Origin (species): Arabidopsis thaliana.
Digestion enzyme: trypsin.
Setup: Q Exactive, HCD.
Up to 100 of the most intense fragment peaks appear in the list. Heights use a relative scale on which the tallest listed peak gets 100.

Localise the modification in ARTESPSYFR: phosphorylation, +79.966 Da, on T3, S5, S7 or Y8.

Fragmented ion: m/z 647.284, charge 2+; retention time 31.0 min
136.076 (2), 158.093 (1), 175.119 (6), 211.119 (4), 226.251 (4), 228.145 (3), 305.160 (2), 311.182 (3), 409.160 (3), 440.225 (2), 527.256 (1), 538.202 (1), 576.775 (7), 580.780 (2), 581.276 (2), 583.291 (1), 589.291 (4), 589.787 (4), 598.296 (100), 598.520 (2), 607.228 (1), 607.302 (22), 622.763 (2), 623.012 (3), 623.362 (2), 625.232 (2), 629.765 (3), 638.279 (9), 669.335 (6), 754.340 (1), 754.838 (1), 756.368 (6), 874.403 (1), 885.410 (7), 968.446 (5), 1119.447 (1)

A modification at T3 accounts for b3 at 409.160, y6 at 756.368 and y7 at 885.410, whereas one at S5 does not. With the modification on T3 there is a fit to y5 at 669.335, y6 at 756.368 and y7 at 885.410; with it on S7 there is not. Localization to T3 is in line with y5 at 669.335, y6 at 756.368 and y7 at 885.410; localization to Y8 is not. Position of the modification: T3. Written out: ART(ph)ESPSYFR.

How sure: firm, 99%
Fragment matches: y1 (175.119), y5 (669.335), y6 (756.368), y7 (885.410), b2 (228.145), b3 (409.160), b4 (538.202), b5 (625.232), b9 (1119.447), y1-NH3 (158.093), y2-NH3 (305.160), y8-H3PO4 (968.446), b2-NH3 (211.119), b3-H3PO4 (311.182), b4-H3PO4 (440.225), b5-H3PO4 (527.256), b5-H2O (607.228), b8-H3PO4 (874.403), parent-H3PO4²⁺ (598.296), parent-H2O²⁺ (638.279), Imm-Y (136.076)